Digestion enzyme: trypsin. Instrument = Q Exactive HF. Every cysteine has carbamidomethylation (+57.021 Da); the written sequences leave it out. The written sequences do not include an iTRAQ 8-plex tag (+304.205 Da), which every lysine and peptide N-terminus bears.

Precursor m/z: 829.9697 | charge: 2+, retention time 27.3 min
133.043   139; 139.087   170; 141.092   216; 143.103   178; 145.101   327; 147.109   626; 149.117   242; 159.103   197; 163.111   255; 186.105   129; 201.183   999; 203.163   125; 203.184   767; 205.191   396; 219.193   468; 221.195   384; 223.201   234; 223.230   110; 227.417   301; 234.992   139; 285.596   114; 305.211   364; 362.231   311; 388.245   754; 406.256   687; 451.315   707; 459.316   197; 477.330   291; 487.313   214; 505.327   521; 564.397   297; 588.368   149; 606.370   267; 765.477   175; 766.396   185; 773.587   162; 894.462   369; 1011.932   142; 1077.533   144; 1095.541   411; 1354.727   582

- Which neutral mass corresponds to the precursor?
  Neutral mass: 1657.925 Da; formula: (m/z − 1.00728) × 2.

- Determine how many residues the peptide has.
  A total of 9 residues.

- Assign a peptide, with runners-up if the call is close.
  TVTCQSNLK
Match confidence: 99%
Close rivals: none

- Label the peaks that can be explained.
  133.043: immonium C(cam) | 305.211: cleaved tag | 406.256: b1 | 451.315: y1 | 477.330: a2 | 487.313: b2-H2O | 505.327: b2 | 564.397: y2 | 588.368: b3-H2O | 606.370: b3 | 765.477: y4 | 766.396: b4 | 894.462: b5 | 1077.533: b7-H2O | 1095.541: b7

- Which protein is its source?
  Sushi domain-containing protein (A0A8C2XVK4), residues 437 to 445; it is shared, with other genes numbering 1.

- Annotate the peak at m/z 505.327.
  Ion: b2. m/z: 505.327. Corresponds to the first 2 residues (TV), charge 1+.

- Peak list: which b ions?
  b1, b2, b3, b4, b5 and b7.

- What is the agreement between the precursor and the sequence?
  Referenced to the computed m/z of 829.9714, the error is -2.1 ppm.